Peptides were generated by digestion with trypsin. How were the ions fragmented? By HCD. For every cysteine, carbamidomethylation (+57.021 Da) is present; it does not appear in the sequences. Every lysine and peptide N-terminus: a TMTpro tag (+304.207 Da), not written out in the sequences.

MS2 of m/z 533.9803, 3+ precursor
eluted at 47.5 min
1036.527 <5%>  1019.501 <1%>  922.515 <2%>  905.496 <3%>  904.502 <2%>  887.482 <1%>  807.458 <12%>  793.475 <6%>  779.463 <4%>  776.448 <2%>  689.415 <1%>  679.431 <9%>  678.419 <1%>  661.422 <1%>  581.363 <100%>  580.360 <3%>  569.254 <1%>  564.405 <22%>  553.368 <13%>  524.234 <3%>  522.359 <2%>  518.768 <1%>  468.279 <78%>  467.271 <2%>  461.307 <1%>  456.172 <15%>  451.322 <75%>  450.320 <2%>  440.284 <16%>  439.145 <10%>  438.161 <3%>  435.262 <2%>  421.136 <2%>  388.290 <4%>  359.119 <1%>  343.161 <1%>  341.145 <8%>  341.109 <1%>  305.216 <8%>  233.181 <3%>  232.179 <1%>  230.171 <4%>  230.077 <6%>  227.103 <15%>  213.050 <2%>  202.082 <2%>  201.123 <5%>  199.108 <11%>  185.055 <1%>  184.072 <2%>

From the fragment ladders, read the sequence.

Converting the precursor at m/z 533.9803 (3+) to neutral mass gives 1598.919 Da.

We read the y series from the C-terminus, starting from water plus a proton (19.018):
y1 451.322: +432.304 = K(+304.21)
y2 564.405: +113.083 = L/I
y3 679.431: +115.026 = D
y4 793.475: +114.044 = N
y5 922.515: +129.040 = E
From the final y ion to the whole peptide (MH+): 677.41 = a gap that this step does not resolve

b series, read from the N-terminus, starting from a proton (1.007):
b1 468.279: +467.272 = Y with the terminal +304.21
b2 581.363: +113.084 = L/I
b3 678.419: +97.056 = P
b4 807.458: +129.039 = E
b6 1036.527: +229.069 = perhaps D + N (order unknown)
MH+ minus water minus the last b ion: 545.39 = perhaps K(+304.21) + L/I (order unknown)

The spectrum is assigned to YLPENDLK, calculated mass 1598.917 Da. The masses do not tell L from I, so that choice is not read from the ladders.

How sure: 0.99
Interpreted peaks: internal PE-CO = 199.108; internal ND-CO = 202.082; internal PE = 227.103; internal ND = 230.077; tag ion = 305.216; internal END-H2O = 341.109; internal PEN = 341.145; internal NDL = 343.161; internal END = 359.119; a1 = 440.284; y1 = 451.322; internal PEND = 456.172; b1 = 468.279; a2 = 553.368; y2 = 564.405; internal PENDL = 569.254; b2 = 581.363; y3-H2O = 661.422; b3 = 678.419; y3 = 679.431; y4-NH3 = 776.448; a4 = 779.463; y4 = 793.475; b4 = 807.458; y5-H2O = 904.502; y5-NH3 = 905.496; y5 = 922.515; b6-NH3 = 1019.501; b6 = 1036.527